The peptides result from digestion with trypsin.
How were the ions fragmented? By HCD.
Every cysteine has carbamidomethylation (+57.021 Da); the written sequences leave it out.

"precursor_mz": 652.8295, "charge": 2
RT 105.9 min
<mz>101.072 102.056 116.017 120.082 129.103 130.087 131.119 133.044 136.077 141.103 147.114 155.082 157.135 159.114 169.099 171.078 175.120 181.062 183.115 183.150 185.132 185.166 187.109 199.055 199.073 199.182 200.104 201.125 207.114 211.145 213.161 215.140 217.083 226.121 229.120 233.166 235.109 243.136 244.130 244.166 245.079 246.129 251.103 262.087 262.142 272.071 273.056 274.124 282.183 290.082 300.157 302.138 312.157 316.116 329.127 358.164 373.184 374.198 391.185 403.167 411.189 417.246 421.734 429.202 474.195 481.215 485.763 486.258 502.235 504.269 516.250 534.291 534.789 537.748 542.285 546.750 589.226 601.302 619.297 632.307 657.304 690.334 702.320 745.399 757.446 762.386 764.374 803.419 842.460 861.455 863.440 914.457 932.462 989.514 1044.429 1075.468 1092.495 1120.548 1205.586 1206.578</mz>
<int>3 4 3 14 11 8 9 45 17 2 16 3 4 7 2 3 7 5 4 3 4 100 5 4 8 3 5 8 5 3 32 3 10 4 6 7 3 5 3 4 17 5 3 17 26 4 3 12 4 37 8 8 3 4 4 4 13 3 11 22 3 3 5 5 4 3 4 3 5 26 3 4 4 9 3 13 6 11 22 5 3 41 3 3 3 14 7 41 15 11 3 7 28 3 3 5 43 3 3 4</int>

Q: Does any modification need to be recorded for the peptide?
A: Yes, namely deamidation on Q9.

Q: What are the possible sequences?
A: VLCELADLQ(+0.98)DK - almost certain, 99%

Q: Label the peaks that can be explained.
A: 102.06 -> immonium E | 129.10 -> y1-H2O | 130.09 -> y1-NH3 | 133.04 -> immonium C(cam) | 147.11 -> y1 | 185.17 -> a2 | 201.13 -> int(DL-CO) | 213.16 -> b2 | 215.14 -> int(EL-CO) | 217.08 -> int(Q(+0.98)D-CO) | 229.12 -> int(DL) | 243.14 -> int(EL) | 244.13 -> y2-H2O | 245.08 -> int(Q(+0.98)D) | 246.13 -> int(LC-CO) | 262.09 -> int(CE-CO) | 262.14 -> y2 | 272.07 -> int(CE-H2O) | 274.12 -> int(LC) | 290.08 -> int(CE) | 300.16 -> int(LAD) | 358.16 -> int(DLQ(+0.98)) | 391.19 -> y3 | 403.17 -> int(LCE) | 429.20 -> int(ELAD) | 486.26 -> y4-H2O | 502.24 -> b4 | 504.27 -> y4 | 516.25 -> int(LCEL) | 537.75 -> y9-H2O^2+ | 546.75 -> y9^2+ | 619.30 -> y5 | 690.33 -> y6 | 803.42 -> y7 | 932.46 -> y8 | 1075.47 -> y9-NH3 | 1092.50 -> y9 | 1205.59 -> y10

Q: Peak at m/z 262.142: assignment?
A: The peak at m/z 262.142 is the ion y2, which here means the last 2 residues (DK), charge 1+.

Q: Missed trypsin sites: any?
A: None.

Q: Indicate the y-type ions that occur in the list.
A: y1, y2, y3, y4, y5, y6, y7, y8, y9 and y10.